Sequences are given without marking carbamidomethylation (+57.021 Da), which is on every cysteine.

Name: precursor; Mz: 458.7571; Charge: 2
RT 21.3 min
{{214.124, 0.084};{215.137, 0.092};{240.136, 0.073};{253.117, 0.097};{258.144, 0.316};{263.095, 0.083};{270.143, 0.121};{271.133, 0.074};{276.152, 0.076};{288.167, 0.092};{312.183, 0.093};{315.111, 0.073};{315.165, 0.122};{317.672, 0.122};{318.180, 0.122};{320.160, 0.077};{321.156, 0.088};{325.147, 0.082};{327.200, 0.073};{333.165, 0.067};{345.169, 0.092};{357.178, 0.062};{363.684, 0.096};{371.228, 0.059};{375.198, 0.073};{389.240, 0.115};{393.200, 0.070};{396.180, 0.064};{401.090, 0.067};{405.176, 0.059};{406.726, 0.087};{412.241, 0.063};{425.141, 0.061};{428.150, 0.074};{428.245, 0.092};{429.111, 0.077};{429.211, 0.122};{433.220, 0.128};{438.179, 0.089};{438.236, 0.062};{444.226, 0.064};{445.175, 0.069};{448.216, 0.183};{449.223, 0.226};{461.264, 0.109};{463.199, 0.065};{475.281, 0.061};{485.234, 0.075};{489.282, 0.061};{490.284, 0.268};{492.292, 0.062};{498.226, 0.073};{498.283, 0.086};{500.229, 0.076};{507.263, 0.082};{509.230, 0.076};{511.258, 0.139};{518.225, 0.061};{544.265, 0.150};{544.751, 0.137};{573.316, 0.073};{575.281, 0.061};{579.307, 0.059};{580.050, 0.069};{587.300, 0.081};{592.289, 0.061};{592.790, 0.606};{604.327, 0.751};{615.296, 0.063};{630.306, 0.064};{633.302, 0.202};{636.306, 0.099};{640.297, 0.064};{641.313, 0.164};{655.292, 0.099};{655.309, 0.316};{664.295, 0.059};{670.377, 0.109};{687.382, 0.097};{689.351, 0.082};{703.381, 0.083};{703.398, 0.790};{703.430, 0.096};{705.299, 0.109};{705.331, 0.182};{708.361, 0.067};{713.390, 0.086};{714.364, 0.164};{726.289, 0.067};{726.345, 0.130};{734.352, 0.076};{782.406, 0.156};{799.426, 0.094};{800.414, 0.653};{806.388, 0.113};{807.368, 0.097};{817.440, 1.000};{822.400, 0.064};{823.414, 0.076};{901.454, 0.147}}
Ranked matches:
1. VNVNTLEK (confidence 99%)
Chemical formula: C39H69N11O14; Error: -3.2 ppm; Matched intensity: 35%; Measured neutral mass: 915.500 Da
Ion assignments:
y2	276.152
y3	389.240
y4	490.284
y5	604.327
y6	703.398
y7	817.440
y2-H2O	258.144
y3-H2O	371.228
y5-NH3	587.300
y7-H2O	799.426
y7-NH3	800.414
b5-NH3	511.258
int VNT	315.165
int NVNT	429.211

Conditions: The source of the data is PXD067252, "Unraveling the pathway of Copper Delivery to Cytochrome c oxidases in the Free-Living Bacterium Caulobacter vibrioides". The sample is from Caulobacter vibrioides NA1000. Sample details: strain: NA1000; material: whole cells. The proteins were cleaved with trypsin. Which instrument? timsTOF Pro.